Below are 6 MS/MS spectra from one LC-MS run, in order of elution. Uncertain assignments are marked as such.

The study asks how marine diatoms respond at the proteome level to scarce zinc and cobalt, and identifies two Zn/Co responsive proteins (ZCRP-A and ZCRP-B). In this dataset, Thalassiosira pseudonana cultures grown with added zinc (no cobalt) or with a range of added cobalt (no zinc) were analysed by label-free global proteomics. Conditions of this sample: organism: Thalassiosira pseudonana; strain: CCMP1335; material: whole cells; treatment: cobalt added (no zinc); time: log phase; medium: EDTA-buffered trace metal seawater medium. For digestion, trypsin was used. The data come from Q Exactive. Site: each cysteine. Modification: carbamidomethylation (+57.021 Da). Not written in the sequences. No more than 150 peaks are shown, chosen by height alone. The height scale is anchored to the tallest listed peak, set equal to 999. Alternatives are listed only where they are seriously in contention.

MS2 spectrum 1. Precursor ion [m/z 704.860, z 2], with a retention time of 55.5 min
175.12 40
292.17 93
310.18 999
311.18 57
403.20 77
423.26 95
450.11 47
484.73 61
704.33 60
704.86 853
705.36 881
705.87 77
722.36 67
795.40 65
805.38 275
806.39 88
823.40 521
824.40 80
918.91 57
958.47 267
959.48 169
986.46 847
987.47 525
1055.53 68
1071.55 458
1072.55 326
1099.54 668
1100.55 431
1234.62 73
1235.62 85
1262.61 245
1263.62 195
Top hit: RVESYSTYIYK
Assignment confidence: 0.99
Molecular formula: C65H97N15O20 | Share of listed intensity explained: 97% | Backbone bonds with an ion: 5 of 10 | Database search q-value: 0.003
What each peak is: 292.17 is y2-H2O, 310.18 is y2, 311.18 is y2 M+1, 403.20 is b7-H2O^2, 423.26 is y3, 484.73 is b8-H2O^2, 704.86 is precursor^2, 705.36 is precursor^2 M+1, 705.87 is precursor^2 M+2, 722.36 is b6, 795.40 is a7, 805.38 is b7-H2O, 806.39 is b7-H2O M+1, 823.40 is b7, 824.40 is b7 M+1, 958.47 is a8, 959.48 is a8 M+1, 986.46 is b8, 987.47 is b8 M+1, 1071.55 is a9, 1072.55 is a9 M+1, 1099.54 is b9, 1100.55 is b9 M+1, 1234.62 is y10-H2O, 1235.62 is y10-H2O M+1, 1262.61 is b10, 1263.62 is b10 M+1

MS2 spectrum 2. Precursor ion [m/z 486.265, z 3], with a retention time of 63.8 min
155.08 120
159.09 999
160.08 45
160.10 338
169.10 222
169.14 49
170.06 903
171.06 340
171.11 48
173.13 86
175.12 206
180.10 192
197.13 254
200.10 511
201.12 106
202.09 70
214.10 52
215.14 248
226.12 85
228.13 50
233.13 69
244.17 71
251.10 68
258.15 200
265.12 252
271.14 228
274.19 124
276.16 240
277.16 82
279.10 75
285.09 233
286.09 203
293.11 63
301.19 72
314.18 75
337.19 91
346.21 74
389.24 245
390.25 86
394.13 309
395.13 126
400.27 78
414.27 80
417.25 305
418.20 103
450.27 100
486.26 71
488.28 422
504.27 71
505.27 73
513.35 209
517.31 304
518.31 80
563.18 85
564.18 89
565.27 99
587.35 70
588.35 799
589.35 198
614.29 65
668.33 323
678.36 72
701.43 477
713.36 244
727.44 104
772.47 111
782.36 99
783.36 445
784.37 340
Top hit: APPAIYEGAVAAGAAK
Assignment confidence: 0.90
Molecular formula: C66H105N17O20 | Share of listed intensity explained: 11% | Backbone bonds with an ion: 7 of 15 | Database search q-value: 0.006
What each peak is: 169.10 is b2, 201.12 is y2-NH3, 337.19 is b4, 346.21 is y4, 417.25 is y5, 450.27 is b5, 486.26 is precursor^3, 488.28 is y6, 504.27 is y11^2, 587.35 is y7

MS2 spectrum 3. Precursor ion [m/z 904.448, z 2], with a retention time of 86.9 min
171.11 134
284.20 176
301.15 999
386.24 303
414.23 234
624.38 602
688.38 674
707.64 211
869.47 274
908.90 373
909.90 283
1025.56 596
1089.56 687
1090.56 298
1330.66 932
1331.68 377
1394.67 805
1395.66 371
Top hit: SGVGISSMGVMNPGLVM(ox)R
Assignment confidence: 0.60
Could also be: something unlisted (0.40)
What each peak is: 171.11 is internal GI, 301.15 is b4, 386.24 is a5, 414.23 is b5, 624.38 is y6-CH4SO, 688.38 is y6, 869.47 is y8-CH4SO, 1025.56 is y10-CH4SO, 1089.56 is y10, 1090.56 is y10 M+1, 1330.66 is y13-CH4SO, 1394.67 is y13

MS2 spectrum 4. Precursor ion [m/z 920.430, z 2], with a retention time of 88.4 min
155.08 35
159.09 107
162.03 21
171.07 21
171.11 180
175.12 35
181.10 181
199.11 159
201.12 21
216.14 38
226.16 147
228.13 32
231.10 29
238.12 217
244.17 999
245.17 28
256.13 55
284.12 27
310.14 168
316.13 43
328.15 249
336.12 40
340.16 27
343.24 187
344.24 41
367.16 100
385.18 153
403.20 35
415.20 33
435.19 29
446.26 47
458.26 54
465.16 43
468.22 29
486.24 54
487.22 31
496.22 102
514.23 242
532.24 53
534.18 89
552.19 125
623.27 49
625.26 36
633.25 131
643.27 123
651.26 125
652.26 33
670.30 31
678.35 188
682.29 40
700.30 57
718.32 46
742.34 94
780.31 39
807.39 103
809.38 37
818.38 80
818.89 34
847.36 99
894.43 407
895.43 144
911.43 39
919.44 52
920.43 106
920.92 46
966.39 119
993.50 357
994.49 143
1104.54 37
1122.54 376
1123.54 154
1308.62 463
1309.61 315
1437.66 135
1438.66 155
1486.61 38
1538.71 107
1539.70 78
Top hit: FGPTEWEVSEGYDVPK
Assignment confidence: 0.90
Molecular formula: C85H118N18O28 | Share of listed intensity explained: 82% | Backbone bonds with an ion: 12 of 15 | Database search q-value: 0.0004
What each peak is: 155.08 is internal GP, 159.09 is imm(W), 171.11 is internal PT-CO, 181.10 is internal PT-H2O, 199.11 is internal PT, 226.16 is y2-H2O, 231.10 is internal TE, 238.12 is internal GPT-H2O, 244.17 is y2, 245.17 is y2 M+1, 256.13 is internal GPT, 310.14 is internal PTE-H2O, 316.13 is internal EW, 328.15 is internal PTE, 336.12 is internal GYD, 343.24 is y3, 344.24 is y3 M+1, 385.18 is b4-H2O, 403.20 is b4, 435.19 is internal GYDV, 458.26 is y4, 465.16 is internal EGYD, 514.23 is b5-H2O, 532.24 is b5, 643.27 is internal PTEWE, 678.35 is y6, 700.30 is b6-H2O, 718.32 is b6, 742.34 is internal PTEWEV, 807.39 is y7, 809.38 is y14-H2O^2, 818.38 is y14^2, 847.36 is b7, 894.43 is y8, 895.43 is y8 M+1, 911.43 is precursor-H2O^2, 920.43 is precursor^2, 993.50 is y9, 994.49 is y9 M+1, 1104.54 is y10-H2O, 1122.54 is y10, 1123.54 is y10 M+1, 1308.62 is y11, 1309.61 is y11 M+1, 1437.66 is y12, 1438.66 is y12 M+1, 1538.71 is y13, 1539.70 is y13 M+1

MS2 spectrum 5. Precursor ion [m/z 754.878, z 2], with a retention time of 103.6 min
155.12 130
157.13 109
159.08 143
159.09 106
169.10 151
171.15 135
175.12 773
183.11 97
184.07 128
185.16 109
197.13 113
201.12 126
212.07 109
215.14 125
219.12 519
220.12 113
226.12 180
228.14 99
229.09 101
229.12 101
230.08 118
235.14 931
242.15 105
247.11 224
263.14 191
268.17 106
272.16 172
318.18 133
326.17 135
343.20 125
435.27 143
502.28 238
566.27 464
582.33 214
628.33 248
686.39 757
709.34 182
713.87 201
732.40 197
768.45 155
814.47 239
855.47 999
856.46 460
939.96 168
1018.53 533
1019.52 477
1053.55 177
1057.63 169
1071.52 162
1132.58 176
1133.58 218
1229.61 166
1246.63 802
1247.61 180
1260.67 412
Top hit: YVNNYSSVFFLR
Assignment confidence: 0.99
Molecular formula: C72H101N17O19 | Share of listed intensity explained: 38% | Backbone bonds with an ion: 8 of 11 | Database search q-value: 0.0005
What each peak is: 175.12 is y1, 235.14 is a2, 263.14 is b2, 435.27 is y3, 582.33 is y4, 768.45 is y6, 855.47 is y7, 1018.53 is y8, 1132.58 is y9, 1133.58 is y9 M+1, 1229.61 is y10-NH3, 1246.63 is y10

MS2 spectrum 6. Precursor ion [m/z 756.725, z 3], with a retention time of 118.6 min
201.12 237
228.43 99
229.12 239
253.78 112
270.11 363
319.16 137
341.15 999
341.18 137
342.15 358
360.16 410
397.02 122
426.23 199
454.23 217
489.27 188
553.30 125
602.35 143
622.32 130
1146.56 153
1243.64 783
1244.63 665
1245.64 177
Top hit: EVMIPAGDIVPGDVCLLGLGDK
Assignment confidence: 0.90
Molecular formula: C99H166N24O32S2 | Share of listed intensity explained: 72% | Backbone bonds with an ion: 6 of 21 | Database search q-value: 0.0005
What each peak is: 201.12 is a2, 229.12 is b2, 270.11 is internal PGD, 319.16 is y3, 341.15 is internal PAGD, 342.15 is internal PAGD M+1, 360.16 is b3, 454.23 is internal PAGDI, 489.27 is y5, 553.30 is internal PAGDIV, 602.35 is y6, 622.32 is y12^2, 1243.64 is y12